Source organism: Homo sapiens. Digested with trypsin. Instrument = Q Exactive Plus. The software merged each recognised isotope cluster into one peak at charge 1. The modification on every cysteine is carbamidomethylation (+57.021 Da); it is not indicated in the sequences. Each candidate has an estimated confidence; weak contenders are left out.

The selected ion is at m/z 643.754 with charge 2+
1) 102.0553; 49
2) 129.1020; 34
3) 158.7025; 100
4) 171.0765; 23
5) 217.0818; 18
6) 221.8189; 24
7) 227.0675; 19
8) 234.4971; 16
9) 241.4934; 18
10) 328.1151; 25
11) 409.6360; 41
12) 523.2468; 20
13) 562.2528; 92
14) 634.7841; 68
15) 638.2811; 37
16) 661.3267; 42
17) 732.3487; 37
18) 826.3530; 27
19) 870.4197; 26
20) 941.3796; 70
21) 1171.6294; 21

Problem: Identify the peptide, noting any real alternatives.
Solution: ESEDSTDFNDK (99%)

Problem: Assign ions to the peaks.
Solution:
* 102.06 = a1
* 129.10 = y1-18
* 217.08 = b2
* 328.12 = b3-18
* 523.25 = y4
* 638.28 = y5
* 826.35 = y7
* 941.38 = y8

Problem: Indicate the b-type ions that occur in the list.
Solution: b2.

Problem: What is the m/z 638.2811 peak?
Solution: What appears at m/z 638.2811 is y5, namely the last 5 residues (DFNDK), charge 1+.

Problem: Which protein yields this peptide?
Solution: Small ribosomal subunit protein uS2m (MRPS2, Q9Y399), residues 51 to 61.

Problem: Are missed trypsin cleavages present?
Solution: The peptide contains none.